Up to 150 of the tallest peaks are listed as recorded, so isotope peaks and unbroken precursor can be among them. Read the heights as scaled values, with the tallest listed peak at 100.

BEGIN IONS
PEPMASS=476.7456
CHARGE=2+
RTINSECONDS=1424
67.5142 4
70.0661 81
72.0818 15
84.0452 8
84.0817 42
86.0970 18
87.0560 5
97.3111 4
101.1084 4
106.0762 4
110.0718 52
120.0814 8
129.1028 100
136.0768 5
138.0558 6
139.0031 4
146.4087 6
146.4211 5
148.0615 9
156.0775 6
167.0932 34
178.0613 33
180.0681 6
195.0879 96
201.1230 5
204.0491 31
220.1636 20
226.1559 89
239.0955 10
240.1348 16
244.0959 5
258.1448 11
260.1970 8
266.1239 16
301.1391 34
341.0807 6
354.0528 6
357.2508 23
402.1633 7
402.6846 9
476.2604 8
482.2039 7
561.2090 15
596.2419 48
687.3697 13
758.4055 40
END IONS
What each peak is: 195.09 (b2), 226.16 (internal PK), 70.07 (imm P), 110.07 (imm H), 596.24 (b6), 84.08 (imm K-NH3), 758.41 (y7), 167.09 (a2), 357.25 (y3), 86.10 (imm L/I), 266.12 (b3), 687.37 (y6), 402.68 (b8-NH3²⁺), 84.05 (imm E-H2O), 260.20 (y2), 482.20 (b5), 402.16 (internal ASEN), 87.06 (imm N), 101.11 (imm K)
Peptide call: GHASENPKL
How sure: 0.99
PTMs: none; Calculated mass: 951.4774 Da; Error: -0.8 ppm; Matched intensity: 61%; Bond coverage: 5 of 8; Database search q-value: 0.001; Neutral mass: 951.477 Da

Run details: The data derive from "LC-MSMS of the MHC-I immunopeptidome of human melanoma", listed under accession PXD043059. The sample was obtained from Homo sapiens. Sample details: extract: MHC class I immunoprecipitated peptides. Sample preparation did not include digestion with a protease. Source instrument: orbitrap.